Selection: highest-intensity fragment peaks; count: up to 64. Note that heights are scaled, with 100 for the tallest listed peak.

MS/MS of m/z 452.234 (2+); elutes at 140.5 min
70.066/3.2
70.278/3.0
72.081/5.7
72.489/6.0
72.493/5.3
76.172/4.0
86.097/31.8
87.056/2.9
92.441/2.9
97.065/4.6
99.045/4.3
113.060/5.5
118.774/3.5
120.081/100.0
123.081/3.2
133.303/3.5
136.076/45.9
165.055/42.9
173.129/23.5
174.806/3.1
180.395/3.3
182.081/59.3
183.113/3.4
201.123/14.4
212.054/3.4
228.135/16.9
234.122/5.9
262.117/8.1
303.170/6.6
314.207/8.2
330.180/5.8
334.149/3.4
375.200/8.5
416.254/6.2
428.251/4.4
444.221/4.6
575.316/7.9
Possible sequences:
1. SLLNFFY: good, 95%
PTMs: none
Molecular formula: C46H62N8O11
Share of listed intensity explained: 72%
Backbone bonds with an ion: 5 of 6
Species: Arabidopsis thaliana
Precursor neutral mass: 902.453 Da
Stretches of unproven order: S1-L2
Assigned peaks: L/I immonium (86.097), N immonium (87.056), F immonium (120.081), Y immonium (136.076), a2 (173.129), y1 (182.081), b2-H2O (183.113), b2 (201.123), LN internal (228.135), NF-CO internal (234.122), NF internal (262.117), b3 (314.207), LNF internal (375.200), b4 (428.251), b5 (575.316)

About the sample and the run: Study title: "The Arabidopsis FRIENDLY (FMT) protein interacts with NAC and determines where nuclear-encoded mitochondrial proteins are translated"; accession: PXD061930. The sample analysed here came from Arabidopsis thaliana. Conditions of this sample: material: seedlings; time: 8 days growth, 6 h biotin labelling; medium: liquid medium; extract: streptavidin-purified biotinylated proteins, on-bead trypsin digest. Cleaved with trypsin. The experiment used Q Exactive Plus as its mass spectrometer.